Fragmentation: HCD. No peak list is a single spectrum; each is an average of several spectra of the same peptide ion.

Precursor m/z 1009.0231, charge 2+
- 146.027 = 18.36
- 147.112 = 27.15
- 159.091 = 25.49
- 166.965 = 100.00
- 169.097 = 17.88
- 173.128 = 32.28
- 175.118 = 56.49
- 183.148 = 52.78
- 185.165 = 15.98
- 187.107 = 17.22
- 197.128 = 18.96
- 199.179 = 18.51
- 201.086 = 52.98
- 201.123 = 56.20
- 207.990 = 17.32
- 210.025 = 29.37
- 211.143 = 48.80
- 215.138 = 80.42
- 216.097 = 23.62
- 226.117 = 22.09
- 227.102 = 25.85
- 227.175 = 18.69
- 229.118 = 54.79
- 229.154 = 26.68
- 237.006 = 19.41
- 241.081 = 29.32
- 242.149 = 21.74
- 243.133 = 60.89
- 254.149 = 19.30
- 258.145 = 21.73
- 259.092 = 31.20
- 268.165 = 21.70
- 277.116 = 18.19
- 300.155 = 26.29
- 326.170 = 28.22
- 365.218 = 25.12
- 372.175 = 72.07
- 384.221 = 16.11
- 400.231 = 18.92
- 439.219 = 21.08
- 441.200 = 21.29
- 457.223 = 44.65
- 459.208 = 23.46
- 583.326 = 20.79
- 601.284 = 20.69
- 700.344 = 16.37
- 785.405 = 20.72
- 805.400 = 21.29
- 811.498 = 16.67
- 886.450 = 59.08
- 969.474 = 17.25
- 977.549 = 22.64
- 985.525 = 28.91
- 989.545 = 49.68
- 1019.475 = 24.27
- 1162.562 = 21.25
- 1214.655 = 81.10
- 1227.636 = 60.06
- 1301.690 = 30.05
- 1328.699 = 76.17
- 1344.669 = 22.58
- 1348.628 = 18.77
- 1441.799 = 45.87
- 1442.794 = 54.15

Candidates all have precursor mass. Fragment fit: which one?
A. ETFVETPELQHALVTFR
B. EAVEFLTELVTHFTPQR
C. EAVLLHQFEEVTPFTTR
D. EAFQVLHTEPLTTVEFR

It's B: EAVEFLTELVTHFTPQR.

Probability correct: 0.99
Peak assignments:
y1 +R	175.118
y3 +PQ	400.231
y6 +HFT	785.405
y7 +T	886.450
y8 +V	985.525
y10 +EL	1227.636
y11 +T	1328.699
y12 +L	1441.799
b2 +EA	201.086
b3 +V	300.155
b11-H2O	1214.655
y12 M+1	1442.794